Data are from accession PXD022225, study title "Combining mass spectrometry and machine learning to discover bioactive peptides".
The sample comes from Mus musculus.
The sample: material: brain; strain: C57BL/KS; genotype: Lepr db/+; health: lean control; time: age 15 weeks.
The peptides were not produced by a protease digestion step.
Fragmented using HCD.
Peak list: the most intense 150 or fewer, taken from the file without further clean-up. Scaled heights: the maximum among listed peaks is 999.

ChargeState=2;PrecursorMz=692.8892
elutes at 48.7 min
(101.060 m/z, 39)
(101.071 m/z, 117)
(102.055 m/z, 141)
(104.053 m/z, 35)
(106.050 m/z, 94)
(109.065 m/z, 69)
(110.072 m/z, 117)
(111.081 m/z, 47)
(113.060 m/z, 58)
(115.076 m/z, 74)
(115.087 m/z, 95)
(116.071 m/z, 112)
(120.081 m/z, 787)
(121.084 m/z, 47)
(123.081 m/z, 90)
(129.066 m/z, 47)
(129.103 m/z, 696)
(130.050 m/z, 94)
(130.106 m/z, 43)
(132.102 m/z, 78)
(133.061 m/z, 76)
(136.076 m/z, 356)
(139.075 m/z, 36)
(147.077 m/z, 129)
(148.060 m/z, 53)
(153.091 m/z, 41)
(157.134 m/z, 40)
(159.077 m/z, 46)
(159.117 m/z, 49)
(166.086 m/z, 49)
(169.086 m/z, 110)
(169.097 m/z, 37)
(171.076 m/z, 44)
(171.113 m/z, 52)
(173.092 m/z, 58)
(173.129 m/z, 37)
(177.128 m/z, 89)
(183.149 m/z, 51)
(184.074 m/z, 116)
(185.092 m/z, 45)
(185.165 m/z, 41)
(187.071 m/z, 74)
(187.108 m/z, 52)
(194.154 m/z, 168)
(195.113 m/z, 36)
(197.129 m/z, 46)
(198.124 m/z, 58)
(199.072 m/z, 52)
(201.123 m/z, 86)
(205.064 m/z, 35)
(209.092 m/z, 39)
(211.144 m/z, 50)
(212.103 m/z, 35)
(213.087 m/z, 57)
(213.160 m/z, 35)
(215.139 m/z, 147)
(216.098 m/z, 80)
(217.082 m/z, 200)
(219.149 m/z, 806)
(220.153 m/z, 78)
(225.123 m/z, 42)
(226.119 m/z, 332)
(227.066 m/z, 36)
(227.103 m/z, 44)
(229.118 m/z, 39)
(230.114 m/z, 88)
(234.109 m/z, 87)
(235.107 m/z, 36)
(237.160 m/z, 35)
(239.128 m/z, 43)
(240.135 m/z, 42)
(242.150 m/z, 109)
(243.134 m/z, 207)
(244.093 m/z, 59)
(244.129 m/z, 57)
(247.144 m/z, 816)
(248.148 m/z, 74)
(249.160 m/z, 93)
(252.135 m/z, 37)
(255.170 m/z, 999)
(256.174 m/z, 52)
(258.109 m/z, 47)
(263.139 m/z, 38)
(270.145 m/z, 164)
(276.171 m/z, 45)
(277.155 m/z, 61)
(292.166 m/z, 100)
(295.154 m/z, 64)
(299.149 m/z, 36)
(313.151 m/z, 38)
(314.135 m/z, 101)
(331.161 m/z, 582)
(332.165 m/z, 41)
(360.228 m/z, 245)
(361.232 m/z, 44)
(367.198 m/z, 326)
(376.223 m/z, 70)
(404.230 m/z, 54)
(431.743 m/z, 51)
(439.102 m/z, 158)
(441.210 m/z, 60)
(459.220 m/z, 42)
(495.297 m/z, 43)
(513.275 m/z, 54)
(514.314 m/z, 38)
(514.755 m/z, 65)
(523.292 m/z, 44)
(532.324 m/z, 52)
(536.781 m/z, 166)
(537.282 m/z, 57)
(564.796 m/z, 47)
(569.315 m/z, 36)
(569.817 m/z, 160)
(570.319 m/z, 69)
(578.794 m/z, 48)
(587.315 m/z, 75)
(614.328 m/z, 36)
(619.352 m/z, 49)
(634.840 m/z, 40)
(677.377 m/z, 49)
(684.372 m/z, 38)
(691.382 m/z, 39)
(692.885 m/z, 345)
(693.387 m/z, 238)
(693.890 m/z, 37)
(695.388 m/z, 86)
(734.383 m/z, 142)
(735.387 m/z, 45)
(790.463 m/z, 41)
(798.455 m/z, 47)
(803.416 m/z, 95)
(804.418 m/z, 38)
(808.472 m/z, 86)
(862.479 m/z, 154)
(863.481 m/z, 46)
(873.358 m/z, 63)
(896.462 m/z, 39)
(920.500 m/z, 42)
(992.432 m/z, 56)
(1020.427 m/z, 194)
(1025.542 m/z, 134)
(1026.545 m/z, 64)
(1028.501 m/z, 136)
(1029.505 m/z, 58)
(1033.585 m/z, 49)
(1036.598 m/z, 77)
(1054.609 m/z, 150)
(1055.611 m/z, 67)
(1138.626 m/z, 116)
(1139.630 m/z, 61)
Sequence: FVLYKFKQPQS (almost certain, 99%)
Elemental formula: C68H101N15O16; Theoretical neutral mass: 1383.7551 Da; Mass error: +6.3 ppm; Intensity explained: 49%; Bonds covered: 10 of 10
Identified fragments: 247.144 b2, 219.149 a2, 120.081 imm(F), 331.161 y3, 136.076 imm(Y), 692.885 parent^2+, 226.119 internal-QP, 360.228 b3, 693.387 parent^2+ M+1, 217.082 y2-NH3, 569.817 y9^2+, 862.479 y7, 1054.609 b8, 734.383 y6, 1025.542 y8, 101.071 imm(Q), 1138.626 y9, 314.135 y3-NH3, 292.166 internal-YK, 106.050 y1, 249.160 internal-LY-CO, 234.109 y2, 216.098 y2-H2O, 220.153 a2 M+1, 1036.598 b8-H2O, 587.315 y5, 248.148 b2 M+1, 376.223 internal-VLY, 570.319 y9^2+ M+1, 1055.611 b8 M+1, 1026.545 y8 M+1, 277.155 internal-LY, 1139.630 y9 M+1, 441.210 y4-H2O, 198.124 internal-QP-CO, 513.275 y8^2+, 404.230 internal-FKQ, 532.324 internal-KFKQ, 431.743 y7^2+, 619.352 y10^2+, 798.455 b6, 121.084 imm(F) M+1, 863.481 y7 M+1, 735.387 y6 M+1, 276.171 internal-KF, 361.232 b3 M+1, 523.292 b4, 495.297 a4, 459.220 y4, 332.165 y3 M+1, 185.165 internal-VL-CO, 684.372 parent-NH3^2+, 313.151 y3-H2O, 693.890 parent^2+ M+2, 213.160 internal-VL